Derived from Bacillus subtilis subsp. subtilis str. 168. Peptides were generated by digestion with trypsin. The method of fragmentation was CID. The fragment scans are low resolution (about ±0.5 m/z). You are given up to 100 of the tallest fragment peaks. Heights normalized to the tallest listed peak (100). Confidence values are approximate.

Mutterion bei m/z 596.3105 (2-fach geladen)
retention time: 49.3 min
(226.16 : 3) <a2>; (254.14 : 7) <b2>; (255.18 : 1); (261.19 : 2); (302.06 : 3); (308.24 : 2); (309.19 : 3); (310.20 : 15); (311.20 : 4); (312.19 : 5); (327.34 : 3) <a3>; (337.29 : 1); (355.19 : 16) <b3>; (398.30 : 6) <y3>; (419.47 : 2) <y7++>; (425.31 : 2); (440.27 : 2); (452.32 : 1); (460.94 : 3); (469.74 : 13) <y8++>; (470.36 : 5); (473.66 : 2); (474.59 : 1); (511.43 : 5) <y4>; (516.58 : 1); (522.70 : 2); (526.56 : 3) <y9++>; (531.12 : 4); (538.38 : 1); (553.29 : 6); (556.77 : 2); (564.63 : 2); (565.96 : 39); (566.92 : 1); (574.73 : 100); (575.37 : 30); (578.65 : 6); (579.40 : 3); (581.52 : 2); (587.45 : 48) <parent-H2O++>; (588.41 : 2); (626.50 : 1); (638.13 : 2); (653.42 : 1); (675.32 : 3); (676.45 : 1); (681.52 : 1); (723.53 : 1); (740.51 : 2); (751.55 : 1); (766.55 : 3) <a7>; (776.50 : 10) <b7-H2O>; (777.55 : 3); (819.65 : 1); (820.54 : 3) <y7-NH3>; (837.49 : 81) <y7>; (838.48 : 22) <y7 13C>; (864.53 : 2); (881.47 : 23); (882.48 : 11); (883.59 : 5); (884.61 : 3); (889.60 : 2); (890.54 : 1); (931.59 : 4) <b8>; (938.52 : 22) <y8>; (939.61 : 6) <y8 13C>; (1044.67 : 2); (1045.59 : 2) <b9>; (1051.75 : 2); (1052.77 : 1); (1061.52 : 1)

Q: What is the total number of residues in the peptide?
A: The peptide has 10 residues.

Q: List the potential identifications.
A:
1. [+43.0058]-PLTPNDIHNK (prob. 85%)

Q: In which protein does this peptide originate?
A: Septum site-determining protein DivIVA (divIVA, P71021), residues 2 to 11.

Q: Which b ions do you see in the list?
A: b2, b3, b8 and b9.